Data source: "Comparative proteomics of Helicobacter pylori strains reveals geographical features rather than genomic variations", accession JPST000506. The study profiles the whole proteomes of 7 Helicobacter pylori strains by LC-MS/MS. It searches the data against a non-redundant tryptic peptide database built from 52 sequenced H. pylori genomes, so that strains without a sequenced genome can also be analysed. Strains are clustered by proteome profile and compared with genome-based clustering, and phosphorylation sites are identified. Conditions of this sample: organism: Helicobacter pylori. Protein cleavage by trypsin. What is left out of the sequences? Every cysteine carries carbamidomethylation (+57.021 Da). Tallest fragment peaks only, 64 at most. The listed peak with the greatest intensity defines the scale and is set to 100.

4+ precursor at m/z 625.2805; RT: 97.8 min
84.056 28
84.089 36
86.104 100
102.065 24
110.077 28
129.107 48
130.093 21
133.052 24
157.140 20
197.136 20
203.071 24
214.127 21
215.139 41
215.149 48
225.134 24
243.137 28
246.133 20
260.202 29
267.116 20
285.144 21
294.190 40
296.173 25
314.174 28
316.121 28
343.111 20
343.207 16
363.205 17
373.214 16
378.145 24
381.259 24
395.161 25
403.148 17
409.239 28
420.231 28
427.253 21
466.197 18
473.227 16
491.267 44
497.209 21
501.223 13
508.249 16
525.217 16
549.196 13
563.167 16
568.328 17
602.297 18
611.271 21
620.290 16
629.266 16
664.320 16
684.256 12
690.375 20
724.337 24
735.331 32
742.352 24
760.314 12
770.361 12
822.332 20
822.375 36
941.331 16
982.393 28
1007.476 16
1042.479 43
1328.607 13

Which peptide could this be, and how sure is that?
ELALLQEHFSCTSCSDEACLK (99%)

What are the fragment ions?
491.267 y4, 215.139 a2, 822.375 y7, 735.331 y6, 260.202 y2, 420.231 y3, 982.393 y8, 243.137 b2, 314.174 b3, 409.239 b4-H2O, 395.161 internal-QEH, 427.253 b4, 246.133 y4(2+), 602.297 y5-H2O, 403.148 internal-SDEA, 620.290 y5, 508.249 internal-LQEH, 1328.607 b11

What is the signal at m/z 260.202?
Assignment for m/z 260.202: y2, i.e. the last 2 residues (LK), charge 1+.

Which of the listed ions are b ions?
b2, b3, b4 and b11.